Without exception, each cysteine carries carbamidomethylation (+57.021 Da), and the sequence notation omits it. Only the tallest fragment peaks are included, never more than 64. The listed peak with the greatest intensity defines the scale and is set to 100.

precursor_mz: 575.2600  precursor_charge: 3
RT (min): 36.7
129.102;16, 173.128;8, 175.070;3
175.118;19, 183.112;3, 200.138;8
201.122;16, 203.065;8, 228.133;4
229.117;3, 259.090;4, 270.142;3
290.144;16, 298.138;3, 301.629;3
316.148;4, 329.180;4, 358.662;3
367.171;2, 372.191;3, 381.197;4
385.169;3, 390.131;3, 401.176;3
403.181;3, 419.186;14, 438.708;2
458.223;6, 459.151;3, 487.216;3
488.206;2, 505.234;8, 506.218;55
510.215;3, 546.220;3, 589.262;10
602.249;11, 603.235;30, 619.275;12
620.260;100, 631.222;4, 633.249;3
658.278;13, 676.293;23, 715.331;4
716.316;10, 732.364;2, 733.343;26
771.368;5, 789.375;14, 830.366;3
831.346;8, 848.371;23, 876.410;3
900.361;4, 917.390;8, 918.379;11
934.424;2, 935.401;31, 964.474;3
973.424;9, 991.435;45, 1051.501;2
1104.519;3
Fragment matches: {"173.128": "internal SL-CO", "175.070": "internal SD-CO", "175.118": "y1+", "183.112": "b2-NH3+", "200.138": "b2+", "201.122": "internal SL", "203.065": "internal SD", "228.133": "internal LN", "229.117": "internal DL", "259.090": "internal EE", "290.144": "y2+", "298.138": "internal LSD-H2O", "301.629": "y5-H2O++", "316.148": "internal LSD", "329.180": "b3+", "358.662": "y6-NH3++", "367.171": "y6++", "390.131": "internal EEM", "401.176": "y3-H2O+", "403.181": "internal SLSD", "419.186": "y3+", "438.708": "b8++", "458.223": "b4+", "487.216": "b9-H2O++", "488.206": "y4-H2O+", "506.218": "y4+", "589.262": "b5+", "602.249": "y5-H2O+", "603.235": "y5-NH3+", "620.260": "y5+", "658.278": "b6-H2O+", "676.293": "b6+", "715.331": "y6-H2O+", "716.316": "y6-NH3+", "733.343": "y6+", "771.368": "b7-H2O+", "789.375": "b7+", "830.366": "y7-H2O+", "831.346": "y7-NH3+", "848.371": "y7+", "876.410": "b8+", "917.390": "y8-H2O+", "918.379": "y8-NH3+", "935.401": "y8+", "973.424": "b9-H2O+", "991.435": "b9+", "1104.519": "b10+"}
Likeliest peptide: AKEEMSLSDLNSQ(deam)DR
Probability: 0.90
Other possibilities: AKEEMSLSDLN(deam)SQDR (0.05)
Too few site-determining ions to place the modification firmly.
Modified residues: deamidation on Q13; Formula: C68H114N20O30S; Calculated monoisotopic mass: 1722.7730 Da; Mass error: -8.6 ppm; Matched intensity: 88%; Source protein: Starch-binding domain-containing protein 1 (STBD1, O95210); Observed mass: 1722.758 Da; Order taken from the database: A1-K2

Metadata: The sample comes from Homo sapiens. Enzymatic digestion was performed using trypsin. MS/MS fragmentation: HCD.